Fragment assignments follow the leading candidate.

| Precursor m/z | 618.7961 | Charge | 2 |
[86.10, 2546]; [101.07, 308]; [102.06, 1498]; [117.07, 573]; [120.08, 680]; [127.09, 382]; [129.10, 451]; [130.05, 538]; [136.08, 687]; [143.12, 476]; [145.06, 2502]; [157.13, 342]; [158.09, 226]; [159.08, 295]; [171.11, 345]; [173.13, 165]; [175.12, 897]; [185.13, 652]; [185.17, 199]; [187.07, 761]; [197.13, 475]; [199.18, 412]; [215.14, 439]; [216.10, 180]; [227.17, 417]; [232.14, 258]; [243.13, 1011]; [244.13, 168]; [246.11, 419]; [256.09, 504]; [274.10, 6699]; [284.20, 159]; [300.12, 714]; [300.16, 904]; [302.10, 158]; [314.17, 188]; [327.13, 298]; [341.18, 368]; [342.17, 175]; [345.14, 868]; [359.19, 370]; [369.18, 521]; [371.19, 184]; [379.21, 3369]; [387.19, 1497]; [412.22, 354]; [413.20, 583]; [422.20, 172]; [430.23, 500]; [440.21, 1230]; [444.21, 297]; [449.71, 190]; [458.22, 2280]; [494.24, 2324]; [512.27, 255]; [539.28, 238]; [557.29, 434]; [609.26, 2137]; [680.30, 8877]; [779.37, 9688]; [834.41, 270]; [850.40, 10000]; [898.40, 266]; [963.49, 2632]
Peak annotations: 175.12 -> y1 | 232.14 -> y2 | 379.21 -> y3 | 494.24 -> y4 | 609.26 -> y5 | 680.30 -> y6 | 779.37 -> y7 | 850.40 -> y8 | 963.49 -> y9 | 145.06 -> b2 | 274.10 -> b3 | 387.19 -> b4 | 458.22 -> b5 | 557.29 -> b6 | 158.09 -> y1-NH3 | 256.09 -> b3-H2O | 369.18 -> b4-H2O | 440.21 -> b5-H2O | 539.28 -> b6-H2O | 117.07 -> a2 | 246.11 -> a3 | 359.19 -> a4 | 430.23 -> a5 | 143.12 -> int AV-CO | 157.13 -> int LA-CO | 159.08 -> int GE-CO | 171.11 -> int AV | 185.13 -> int LA | 187.07 -> int GE | 215.14 -> int EL-CO | 243.13 -> int EL | 284.20 -> int LAV | 300.16 -> int GEL | 302.10 -> int ADD | 314.17 -> int ELA | 371.19 -> int GELA | 86.10 -> imm. L/I | 102.06 -> imm. E | 120.08 -> imm. F
Interpretation: SGELAVADDFGR (confidence 99%)
PTMs: none
Theoretical neutral mass: 1235.5782 Da
Matched intensity: 88%
Source protein: DNA-directed RNA polymerase subunit beta' (rpoC, Q9HWC9)
Residues the ladder does not order: S1-G2

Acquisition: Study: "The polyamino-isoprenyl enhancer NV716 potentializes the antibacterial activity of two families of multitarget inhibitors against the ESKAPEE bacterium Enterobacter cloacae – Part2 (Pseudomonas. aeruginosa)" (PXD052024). In terms of species, the sample is from Pseudomonas aeruginosa BWHPSA046. Target proteins of the cyclophostin/cyclipostin analog inhibitor probe CyC32yne were captured from a total lysate of Pseudomonas aeruginosa PAO1 by click-chemistry activity-based protein profiling. Probe-treated lysate was compared with a DMSO control lysate by label-free proteomics. Recorded for this sample: strain: PAO1; material: total cell lysate; extract: streptavidin enrichment of desthiobiotin-clicked proteins. The protease used was trypsin. Measurements were performed with Q Exactive Plus as the instrument. Charge deconvolution was applied to those fragments whose charge was readable.